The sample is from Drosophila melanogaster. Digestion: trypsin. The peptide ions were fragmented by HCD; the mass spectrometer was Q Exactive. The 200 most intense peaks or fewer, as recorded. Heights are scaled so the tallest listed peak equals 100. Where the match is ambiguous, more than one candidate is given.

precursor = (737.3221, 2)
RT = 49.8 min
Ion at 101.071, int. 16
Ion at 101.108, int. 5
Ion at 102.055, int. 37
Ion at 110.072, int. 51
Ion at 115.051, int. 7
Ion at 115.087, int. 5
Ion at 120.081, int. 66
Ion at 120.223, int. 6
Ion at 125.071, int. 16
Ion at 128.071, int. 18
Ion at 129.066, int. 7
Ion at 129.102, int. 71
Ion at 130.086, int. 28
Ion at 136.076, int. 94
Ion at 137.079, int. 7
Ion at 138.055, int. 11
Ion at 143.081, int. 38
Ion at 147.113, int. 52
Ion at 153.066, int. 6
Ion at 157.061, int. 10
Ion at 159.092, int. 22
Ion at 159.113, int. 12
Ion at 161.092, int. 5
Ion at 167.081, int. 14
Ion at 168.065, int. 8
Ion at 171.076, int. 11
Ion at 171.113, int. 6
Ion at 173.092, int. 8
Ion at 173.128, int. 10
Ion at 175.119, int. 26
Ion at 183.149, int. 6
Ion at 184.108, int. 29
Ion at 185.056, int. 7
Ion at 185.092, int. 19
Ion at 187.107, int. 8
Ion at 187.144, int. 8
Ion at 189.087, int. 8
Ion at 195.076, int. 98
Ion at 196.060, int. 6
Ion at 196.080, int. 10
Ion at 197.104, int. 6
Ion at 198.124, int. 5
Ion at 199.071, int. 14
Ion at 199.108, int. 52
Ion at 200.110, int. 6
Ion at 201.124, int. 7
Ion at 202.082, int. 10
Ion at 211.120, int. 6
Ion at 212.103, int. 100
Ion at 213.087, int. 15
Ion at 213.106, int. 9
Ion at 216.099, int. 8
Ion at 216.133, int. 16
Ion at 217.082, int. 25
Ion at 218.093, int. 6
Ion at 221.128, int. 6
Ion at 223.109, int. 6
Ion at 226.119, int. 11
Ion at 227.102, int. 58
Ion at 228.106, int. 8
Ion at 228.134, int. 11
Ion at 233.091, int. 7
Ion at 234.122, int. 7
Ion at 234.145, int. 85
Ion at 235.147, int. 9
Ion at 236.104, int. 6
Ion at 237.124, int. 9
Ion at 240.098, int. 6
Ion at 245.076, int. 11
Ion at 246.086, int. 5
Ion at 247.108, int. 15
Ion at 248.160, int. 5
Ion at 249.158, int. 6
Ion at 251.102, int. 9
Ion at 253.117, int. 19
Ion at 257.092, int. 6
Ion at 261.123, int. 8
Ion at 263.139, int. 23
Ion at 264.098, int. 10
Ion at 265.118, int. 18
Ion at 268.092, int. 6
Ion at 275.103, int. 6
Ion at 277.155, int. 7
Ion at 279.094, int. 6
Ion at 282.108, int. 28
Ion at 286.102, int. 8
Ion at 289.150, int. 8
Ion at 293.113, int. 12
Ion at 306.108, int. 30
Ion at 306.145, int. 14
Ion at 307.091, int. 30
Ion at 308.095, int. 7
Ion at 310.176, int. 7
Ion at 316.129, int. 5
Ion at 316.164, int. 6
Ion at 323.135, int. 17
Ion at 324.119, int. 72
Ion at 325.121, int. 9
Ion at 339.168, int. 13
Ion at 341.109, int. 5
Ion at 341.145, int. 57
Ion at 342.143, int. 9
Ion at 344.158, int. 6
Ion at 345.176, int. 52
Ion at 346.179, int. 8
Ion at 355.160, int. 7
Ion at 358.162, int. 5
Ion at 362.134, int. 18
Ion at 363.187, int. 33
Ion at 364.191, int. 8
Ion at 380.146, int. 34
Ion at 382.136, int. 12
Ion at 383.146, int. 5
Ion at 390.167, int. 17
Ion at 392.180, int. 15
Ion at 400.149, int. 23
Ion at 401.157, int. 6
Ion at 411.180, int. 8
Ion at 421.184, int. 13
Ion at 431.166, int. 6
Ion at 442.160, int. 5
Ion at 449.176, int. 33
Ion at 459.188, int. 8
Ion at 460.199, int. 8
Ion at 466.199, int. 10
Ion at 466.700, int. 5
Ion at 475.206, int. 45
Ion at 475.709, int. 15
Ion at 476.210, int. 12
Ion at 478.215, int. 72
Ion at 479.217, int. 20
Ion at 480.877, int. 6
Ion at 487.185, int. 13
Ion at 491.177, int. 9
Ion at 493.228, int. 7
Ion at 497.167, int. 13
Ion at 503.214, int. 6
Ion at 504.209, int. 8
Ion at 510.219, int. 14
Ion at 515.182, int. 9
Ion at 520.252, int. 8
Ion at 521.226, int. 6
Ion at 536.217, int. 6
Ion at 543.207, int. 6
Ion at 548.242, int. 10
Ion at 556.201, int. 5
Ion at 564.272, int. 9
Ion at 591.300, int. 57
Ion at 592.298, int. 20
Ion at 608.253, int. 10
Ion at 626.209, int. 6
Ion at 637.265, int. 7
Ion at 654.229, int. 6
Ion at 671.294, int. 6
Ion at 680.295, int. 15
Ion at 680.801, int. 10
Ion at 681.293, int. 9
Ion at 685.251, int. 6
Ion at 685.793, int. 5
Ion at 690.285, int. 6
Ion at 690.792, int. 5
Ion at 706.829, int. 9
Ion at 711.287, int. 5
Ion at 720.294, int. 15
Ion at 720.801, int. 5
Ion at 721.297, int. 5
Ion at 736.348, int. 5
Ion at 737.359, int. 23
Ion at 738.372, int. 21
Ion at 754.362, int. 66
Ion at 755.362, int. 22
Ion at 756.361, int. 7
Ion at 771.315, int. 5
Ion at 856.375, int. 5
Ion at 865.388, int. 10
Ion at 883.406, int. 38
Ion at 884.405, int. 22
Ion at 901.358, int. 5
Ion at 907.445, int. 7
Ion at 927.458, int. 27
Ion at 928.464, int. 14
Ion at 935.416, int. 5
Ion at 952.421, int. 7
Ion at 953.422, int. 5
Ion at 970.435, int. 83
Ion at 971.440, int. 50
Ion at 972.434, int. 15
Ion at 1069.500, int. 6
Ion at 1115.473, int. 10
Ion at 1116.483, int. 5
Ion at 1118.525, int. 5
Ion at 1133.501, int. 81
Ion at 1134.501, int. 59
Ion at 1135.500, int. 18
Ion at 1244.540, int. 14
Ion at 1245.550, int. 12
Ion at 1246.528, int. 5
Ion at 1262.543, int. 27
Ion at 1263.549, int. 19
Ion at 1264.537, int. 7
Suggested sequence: NPEYSEYLDESK
Confidence: almost certain, 99%
PTMs: none | Intensity explained: 59% | Backbone bonds with an ion: 11 of 11 | Protein's organism: Drosophila melanogaster | Residues whose order the peaks leave open: none
Interpreted peaks: 101.108 imm K, 102.055 imm E, 129.102 y1-H2O, 130.086 y1-NH3, 136.076 imm Y, 137.079 imm Y M+1, 147.113 y1, 184.108 a2, 189.087 int. SE-CO, 195.076 b2-NH3, 196.080 b2-NH3 M+1, 199.071 int. SE-H2O, 199.108 int. PE-CO, 200.110 int. PE-CO M+1, 212.103 b2, 213.106 b2 M+1, 216.133 y2-H2O, 217.082 int. SE, 223.109 int. YS-CO, 227.102 int. PE, 228.106 int. PE M+1, 233.091 int. YS-H2O, 234.145 y2, 235.147 y2 M+1, 245.076 int. DE, 249.158 int. YL-CO, 251.102 int. YS, 265.118 int. EY-CO, 275.103 int. EY-H2O, 277.155 int. YL, 293.113 int. EY, 323.135 b3-H2O, 324.119 b3-NH3, 325.121 b3-NH3 M+1, 341.145 b3, 345.176 y3-H2O, 346.179 y3-H2O M+1, 358.162 int. LDE, 362.134 int. EYS-H2O, 363.187 y3, 364.191 y3 M+1, 380.146 int. EYS, 390.167 int. PEY, 392.180 int. YLD, 476.210 a4, 478.215 y4, 479.217 y4 M+1, 487.185 b4-NH3, 493.228 int. SEYL, 504.209 b4, 521.226 int. EYLD, 543.207 int. YSEY, 591.300 y5, 592.298 y5 M+1, 671.294 y11-H2O++, 680.295 y11++, 680.801 y11++ M+1, 754.362 y6, 755.362 y6 M+1, 756.361 y6 M+2, 865.388 y7-H2O, 883.406 y7, 884.405 y7 M+1, 952.421 y8-H2O, 953.422 y8-H2O M+1, 970.435 y8, 971.440 y8 M+1, 1133.501 y9, 1134.501 y9 M+1, 1135.500 y9 M+2, 1244.540 y10-H2O, 1245.550 y10-H2O M+1, 1262.543 y10, 1263.549 y10 M+1